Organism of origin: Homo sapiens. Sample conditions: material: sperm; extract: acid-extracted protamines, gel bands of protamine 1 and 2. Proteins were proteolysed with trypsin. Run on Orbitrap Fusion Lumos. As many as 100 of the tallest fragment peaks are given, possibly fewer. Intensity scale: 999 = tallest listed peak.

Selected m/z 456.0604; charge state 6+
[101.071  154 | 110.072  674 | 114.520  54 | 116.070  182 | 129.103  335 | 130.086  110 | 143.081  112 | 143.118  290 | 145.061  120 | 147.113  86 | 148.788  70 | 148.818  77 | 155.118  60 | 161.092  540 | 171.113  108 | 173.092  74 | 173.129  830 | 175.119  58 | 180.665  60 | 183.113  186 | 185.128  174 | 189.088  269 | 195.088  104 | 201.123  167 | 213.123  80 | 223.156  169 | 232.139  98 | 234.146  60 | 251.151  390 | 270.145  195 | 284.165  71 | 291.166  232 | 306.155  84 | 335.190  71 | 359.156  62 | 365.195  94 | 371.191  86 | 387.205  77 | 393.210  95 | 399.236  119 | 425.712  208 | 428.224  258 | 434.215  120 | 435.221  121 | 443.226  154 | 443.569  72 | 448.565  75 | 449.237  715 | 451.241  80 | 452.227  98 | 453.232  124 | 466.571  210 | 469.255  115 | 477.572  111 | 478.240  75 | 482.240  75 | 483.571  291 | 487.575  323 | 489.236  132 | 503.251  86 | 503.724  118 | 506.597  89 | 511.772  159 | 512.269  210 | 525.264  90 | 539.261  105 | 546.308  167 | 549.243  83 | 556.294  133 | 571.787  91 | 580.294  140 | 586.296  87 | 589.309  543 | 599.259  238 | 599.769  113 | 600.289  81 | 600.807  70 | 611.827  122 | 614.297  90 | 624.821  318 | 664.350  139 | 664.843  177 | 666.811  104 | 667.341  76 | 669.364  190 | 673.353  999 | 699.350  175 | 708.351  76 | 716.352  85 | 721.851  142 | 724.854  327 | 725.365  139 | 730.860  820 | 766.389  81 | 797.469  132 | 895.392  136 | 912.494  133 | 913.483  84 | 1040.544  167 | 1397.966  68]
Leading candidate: EEHSSKVQTSLC(+57.02)PAHQDKLQHGSK, 99%
Modified residues: carbamidomethylation on C12
Elemental formula: C113H183N37O40S
Theoretical neutral mass: 2730.3144 Da
Explained intensity: 38%
Cleavages seen: 12 of 23
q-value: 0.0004
Taxon: Homo sapiens
Precursor neutral mass: 2730.319 Da
Order taken from the database: E1-C12
Peak annotations: 673.353 = y12++ | 449.237 = y12+++ | 110.072 = H immonium | 589.309 = y10++ | 129.103 = y1-H2O | 624.821 = y11++ | 428.224 = y4 | 291.166 = y3 | 512.269 = y9-NH3++ | 669.364 = y6 | 664.843 = y12-NH3++ | 1040.544 = y9 | 511.772 = y9-H2O++ | 101.071 = Q immonium | 580.294 = y10-H2O++ | 664.350 = y12-H2O++ | 556.294 = y5 | 912.494 = y8 | 797.469 = y7 | 434.215 = PAHQ internal | 399.236 = y7++ | 130.086 = y1-NH3 | 539.261 = y5-NH3 | 393.210 = y10+++ | 147.113 = y1 | 306.155 = PAH internal | 549.243 = PAHQD internal | 335.190 = y6++ | 234.146 = y2